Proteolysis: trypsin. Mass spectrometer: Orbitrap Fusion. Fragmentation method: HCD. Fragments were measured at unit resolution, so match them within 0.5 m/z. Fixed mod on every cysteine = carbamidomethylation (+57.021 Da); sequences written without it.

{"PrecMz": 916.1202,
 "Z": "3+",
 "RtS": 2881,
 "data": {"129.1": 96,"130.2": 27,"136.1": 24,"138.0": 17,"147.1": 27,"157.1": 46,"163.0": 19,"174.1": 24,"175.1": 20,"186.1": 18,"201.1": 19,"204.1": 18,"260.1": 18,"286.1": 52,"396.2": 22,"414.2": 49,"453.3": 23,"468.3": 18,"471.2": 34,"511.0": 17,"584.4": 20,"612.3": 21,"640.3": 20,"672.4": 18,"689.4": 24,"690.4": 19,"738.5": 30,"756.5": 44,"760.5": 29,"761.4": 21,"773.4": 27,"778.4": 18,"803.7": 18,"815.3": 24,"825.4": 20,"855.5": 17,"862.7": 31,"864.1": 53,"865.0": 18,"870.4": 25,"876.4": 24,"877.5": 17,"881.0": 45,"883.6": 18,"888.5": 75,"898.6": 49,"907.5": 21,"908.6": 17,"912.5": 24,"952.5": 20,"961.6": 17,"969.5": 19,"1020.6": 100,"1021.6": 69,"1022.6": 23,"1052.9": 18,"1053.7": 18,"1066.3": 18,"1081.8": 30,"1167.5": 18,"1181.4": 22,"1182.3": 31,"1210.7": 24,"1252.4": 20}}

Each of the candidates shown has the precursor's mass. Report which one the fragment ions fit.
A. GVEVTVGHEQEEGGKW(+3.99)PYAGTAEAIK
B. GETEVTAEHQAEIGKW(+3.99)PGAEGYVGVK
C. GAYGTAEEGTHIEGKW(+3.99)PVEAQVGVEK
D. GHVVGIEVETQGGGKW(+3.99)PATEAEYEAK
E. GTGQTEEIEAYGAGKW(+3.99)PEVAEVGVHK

Candidate A, GVEVTVGHEQEEGGKW(+3.99)PYAGTAEAIK. Number of matched b and y ions: 17 for A, 2 for B, 2 for C, 6 for D and 3 for E.

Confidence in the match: fairly confident, 85%
Assigned peaks: y10 (1020.6) | a2 or y1-H2O (129.1) | y10 isotope (1021.6) | b16^2 (864.1) | b3 (286.1) | b2 (157.1) | y20^2 (1081.8) | y8 (760.5) | y1 (147.1) | y11 (1210.7) | b17^2 (912.5) | imm. Y (136.1) | y7 (689.4) | y19^2 (1052.9) | b5-H2O (468.3) | y7-NH3 (672.4) | y2 (260.1) | y10^2 (511.0)